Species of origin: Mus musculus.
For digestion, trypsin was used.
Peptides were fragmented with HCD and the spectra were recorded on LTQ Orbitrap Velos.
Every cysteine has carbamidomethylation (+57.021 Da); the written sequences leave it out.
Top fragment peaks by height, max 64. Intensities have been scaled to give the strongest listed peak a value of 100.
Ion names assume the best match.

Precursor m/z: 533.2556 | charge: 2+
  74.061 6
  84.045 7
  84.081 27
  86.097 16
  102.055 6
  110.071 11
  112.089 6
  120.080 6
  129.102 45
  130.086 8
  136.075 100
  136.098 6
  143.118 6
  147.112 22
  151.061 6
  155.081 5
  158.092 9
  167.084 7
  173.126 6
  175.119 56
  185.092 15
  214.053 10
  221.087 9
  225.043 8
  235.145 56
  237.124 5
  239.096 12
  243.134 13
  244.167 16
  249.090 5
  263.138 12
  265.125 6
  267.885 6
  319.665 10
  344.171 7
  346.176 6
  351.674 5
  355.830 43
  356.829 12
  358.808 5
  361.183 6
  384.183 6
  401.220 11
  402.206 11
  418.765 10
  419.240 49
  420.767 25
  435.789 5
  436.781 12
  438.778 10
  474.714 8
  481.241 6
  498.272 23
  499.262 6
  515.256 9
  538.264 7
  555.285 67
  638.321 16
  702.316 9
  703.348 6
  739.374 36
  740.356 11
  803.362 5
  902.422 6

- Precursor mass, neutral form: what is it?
  1064.497 Da, obtained as 2 × (m/z − 1.00728).

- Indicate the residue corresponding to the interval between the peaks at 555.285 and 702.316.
  Observed difference: 147.031. Matching residue: methionine (M) with oxidation. Residue mass: 147.035.

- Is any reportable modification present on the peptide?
  Yes. To report: oxidation on M4.

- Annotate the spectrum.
  401.220 y3
498.272 y4
555.285 y5
702.316 y6
803.362 y7
263.138 b2
384.183 y3-17
481.241 y4-17
538.264 y5-17
638.321 y6-64
739.374 y7-64
474.714 y8-18(2+)
346.176 b3-18
235.145 a2
74.061 T immonium
84.045 E-18 immonium
102.055 E immonium
136.075 Y immonium

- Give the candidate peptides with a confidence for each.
  VYTM[+15.9949]GPPRE
Probability: 99%

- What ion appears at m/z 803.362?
  The ion at m/z 803.362 is y7, corresponding to the last 7 residues (TMGPPRE), charge 1+.